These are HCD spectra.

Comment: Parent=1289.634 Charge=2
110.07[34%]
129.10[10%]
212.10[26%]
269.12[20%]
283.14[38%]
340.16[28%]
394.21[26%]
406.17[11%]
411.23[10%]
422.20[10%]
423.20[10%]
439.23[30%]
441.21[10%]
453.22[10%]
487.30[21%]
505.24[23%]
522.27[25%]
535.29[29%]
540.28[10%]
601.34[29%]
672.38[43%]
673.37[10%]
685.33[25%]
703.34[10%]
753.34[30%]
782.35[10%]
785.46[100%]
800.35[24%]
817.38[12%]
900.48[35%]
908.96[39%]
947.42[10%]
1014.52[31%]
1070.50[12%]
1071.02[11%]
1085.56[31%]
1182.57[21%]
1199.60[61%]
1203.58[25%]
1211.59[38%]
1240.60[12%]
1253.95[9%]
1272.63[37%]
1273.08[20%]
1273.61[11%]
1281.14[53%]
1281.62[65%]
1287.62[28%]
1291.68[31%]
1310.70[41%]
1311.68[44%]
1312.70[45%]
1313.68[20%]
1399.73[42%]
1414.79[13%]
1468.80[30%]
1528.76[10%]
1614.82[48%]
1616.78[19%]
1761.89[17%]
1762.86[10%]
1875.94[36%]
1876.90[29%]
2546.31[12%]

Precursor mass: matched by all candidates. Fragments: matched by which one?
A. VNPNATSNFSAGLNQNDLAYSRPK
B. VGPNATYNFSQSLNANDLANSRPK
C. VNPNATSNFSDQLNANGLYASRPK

Which one? B, VGPNATYNFSQSLNANDLANSRPK. Matched ions (b and y): 2 for A, 18 for B and 1 for C.

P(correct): 0.99
Ion assignments: [(487.30, "y(4)"), (601.34, "y(5)"), (672.38, "y(6)"), (785.46, "y(7)"), (900.48, "y(8)"), (1014.52, "y(9)"), (1085.56, "y(10)"), (1199.60, "y(11)"), (1312.70, "y(12)"), (1399.73, "y(13)"), (1614.82, "y(15)"), (1761.89, "y(16)"), (1875.94, "y(17)"), (1211.59, "y(22)++"), (439.23, "b(5)"), (540.28, "b(6)"), (703.34, "b(7)"), (817.38, "b(8)"), (1182.57, "y(11)-NH3"), (422.20, "b(5)-NH3"), (522.27, "b(6)-H2O"), (685.33, "b(7)-H2O"), (800.35, "b(8)-NH3"), (947.42, "b(9)-NH3"), (129.10, "a(2)"), (411.23, "a(5)"), (1281.14, "p-NH3++"), (212.10, "int. PN"), (269.12, "int. GPN"), (283.14, "int. PNA"), (340.16, "int. GPNA")]